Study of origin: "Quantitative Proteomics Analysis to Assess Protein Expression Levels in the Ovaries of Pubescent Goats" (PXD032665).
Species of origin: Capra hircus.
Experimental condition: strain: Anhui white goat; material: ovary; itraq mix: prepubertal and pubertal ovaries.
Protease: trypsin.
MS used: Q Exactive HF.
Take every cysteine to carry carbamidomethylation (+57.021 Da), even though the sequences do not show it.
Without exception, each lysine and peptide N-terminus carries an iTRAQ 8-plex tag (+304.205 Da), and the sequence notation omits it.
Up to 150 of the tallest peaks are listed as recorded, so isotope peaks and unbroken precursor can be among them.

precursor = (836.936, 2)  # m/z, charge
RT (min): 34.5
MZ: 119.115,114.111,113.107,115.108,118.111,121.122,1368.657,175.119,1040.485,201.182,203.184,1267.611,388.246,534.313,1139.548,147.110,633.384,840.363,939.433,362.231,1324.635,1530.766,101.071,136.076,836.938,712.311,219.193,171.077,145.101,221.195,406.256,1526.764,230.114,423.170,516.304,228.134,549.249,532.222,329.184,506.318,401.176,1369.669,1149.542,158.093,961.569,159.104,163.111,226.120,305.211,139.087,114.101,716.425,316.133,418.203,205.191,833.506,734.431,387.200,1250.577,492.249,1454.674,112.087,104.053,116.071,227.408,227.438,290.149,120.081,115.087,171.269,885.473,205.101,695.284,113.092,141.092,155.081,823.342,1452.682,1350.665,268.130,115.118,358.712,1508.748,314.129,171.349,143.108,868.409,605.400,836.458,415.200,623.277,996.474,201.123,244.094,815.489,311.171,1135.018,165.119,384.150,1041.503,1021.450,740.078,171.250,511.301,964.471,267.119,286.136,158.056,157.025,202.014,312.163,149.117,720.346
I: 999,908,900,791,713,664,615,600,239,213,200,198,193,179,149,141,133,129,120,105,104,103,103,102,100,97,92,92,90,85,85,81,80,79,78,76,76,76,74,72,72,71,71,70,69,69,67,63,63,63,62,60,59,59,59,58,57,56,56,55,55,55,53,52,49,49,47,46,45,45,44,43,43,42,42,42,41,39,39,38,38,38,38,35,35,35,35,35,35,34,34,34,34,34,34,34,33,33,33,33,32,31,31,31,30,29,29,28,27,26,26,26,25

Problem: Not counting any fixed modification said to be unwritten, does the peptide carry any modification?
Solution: No.

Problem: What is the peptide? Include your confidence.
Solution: {"TQVTVQYMQDR": 0.99}

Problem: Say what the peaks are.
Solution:
* 175.12 = y1
* 290.15 = y2
* 418.20 = y3
* 549.25 = y4
* 712.31 = y5
* 840.36 = y6
* 939.43 = y7
* 1040.49 = y8
* 1139.55 = y9
* 1267.61 = y10
* 406.26 = b1
* 534.31 = b2
* 633.38 = b3
* 734.43 = b4
* 833.51 = b5
* 961.57 = b6
* 158.09 = y1-NH3
* 401.18 = y3-NH3
* 532.22 = y4-NH3
* 695.28 = y5-NH3
* 823.34 = y6-NH3
* 1250.58 = y10-NH3
* 516.30 = b2-H2O
* 716.43 = b4-H2O
* 815.49 = b5-H2O
* 506.32 = a2
* 605.40 = a3
* 836.94 = prec(2+)
* 201.12 = internal VT
* 228.13 = internal QV
* 244.09 = internal QD
* 311.17 = internal QVT-H2O
* 329.18 = internal QVT
* 423.17 = internal QYM
* 101.07 = immonium Q
* 104.05 = immonium M
* 112.09 = immonium R-NH3
* 136.08 = immonium Y
* 305.21 = whole tag
* 113.11 = reporter ion
* 114.11 = reporter ion
* 115.11 = reporter ion
* 115.12 = reporter ion
* 118.11 = reporter ion
* 119.12 = reporter ion
* 121.12 = reporter ion